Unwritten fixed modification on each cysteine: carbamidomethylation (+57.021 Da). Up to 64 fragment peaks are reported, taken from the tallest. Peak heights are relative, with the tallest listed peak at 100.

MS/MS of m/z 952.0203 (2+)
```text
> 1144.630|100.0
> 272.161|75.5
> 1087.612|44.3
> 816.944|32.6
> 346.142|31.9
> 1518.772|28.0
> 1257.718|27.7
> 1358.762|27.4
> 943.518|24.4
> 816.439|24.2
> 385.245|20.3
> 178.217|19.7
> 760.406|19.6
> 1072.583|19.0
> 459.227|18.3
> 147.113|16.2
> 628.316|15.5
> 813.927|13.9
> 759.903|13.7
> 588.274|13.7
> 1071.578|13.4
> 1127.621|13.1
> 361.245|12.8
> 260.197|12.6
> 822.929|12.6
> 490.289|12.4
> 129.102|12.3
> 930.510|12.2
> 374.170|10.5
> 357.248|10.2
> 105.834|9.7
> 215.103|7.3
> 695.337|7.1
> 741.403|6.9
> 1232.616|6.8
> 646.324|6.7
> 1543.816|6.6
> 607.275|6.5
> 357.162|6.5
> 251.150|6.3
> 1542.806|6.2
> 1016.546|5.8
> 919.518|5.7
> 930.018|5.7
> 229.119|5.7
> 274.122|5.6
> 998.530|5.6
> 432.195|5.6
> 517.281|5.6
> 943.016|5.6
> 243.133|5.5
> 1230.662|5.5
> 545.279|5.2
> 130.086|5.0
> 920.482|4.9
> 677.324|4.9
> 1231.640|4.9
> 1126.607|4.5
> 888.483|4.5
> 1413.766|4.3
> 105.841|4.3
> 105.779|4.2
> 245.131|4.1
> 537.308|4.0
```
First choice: TGIICTIGPASRSVETLK
ID confidence: 0.99
Modified residues: only the fixed ones; Chemical formula: C81H143N23O27S; Mass error: +0.8 ppm; Intensity explained: 67%; Bonds covered: 11 of 17; Cleavage: one end was not made by the enzyme
Peak annotations:
147.113 → y1
260.197 → y2
361.245 → y3
490.289 → y4
919.518 → y8
1087.612 → y10
1144.630 → y11
1257.718 → y12
1358.762 → y13
1518.772 → y14
759.903 → y14(2+)
272.161 → b3
385.245 → b4
545.279 → b5
646.324 → b6
816.439 → b8
1413.766 → b14
1542.806 → b15
129.102 → y1-18
130.086 → y1-17
1126.607 → y11-18
1127.621 → y11-17
628.316 → b6-18
741.403 → b7-18
813.927 → b16-17(2+)
357.248 → a4
517.281 → a5
943.016 → prec-18(2+)
943.518 → prec-17(2+)
229.119 → internal VE
274.122 → internal IC
432.195 → internal CTIG
760.406 → y14(2+) M+1
1543.816 → b15 M+1

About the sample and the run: Sample details: run type: standard; material: synthetic tryptic peptide pool. The fragmentation method was HCD, and the measurements were made on Orbitrap Fusion ETD. These are synthetic peptides, not a digest.